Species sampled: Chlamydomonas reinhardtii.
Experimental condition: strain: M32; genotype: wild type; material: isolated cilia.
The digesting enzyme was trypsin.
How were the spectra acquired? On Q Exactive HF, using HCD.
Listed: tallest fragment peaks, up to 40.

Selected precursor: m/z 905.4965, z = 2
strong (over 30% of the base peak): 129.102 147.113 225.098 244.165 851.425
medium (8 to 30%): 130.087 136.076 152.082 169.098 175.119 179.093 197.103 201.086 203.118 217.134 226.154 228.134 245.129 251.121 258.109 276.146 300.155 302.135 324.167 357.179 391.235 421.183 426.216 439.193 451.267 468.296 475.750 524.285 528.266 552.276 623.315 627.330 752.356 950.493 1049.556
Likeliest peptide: HSVDLAEVVVGAEIFPK
Reliability: 99%
Modified residues: none
Calculated monoisotopic mass: 1808.9672 Da
Mass error: +6.2 ppm
Matched intensity: 78%
Observed mass: 1808.978 Da
Assignments:
  129.10 y1-H2O
  130.09 y1-NH3
  147.11 y1
  197.10 a2
  201.09 internal AE
  217.13 internal FP-CO
  225.10 b2
  226.15 y2-H2O
  228.13 internal VGA
  244.17 y2
  245.13 internal FP
  258.11 internal GAE
  300.16 internal DLA
  302.14 internal SVD
  324.17 b3
  357.18 internal VGAE
  391.24 y3
  421.18 b4-H2O
  426.22 b8++
  439.19 b4
  475.75 b9++
  524.29 a5
  552.28 b5
  623.32 b6
  752.36 b7
  851.43 b8
  950.49 b9
  1049.56 b10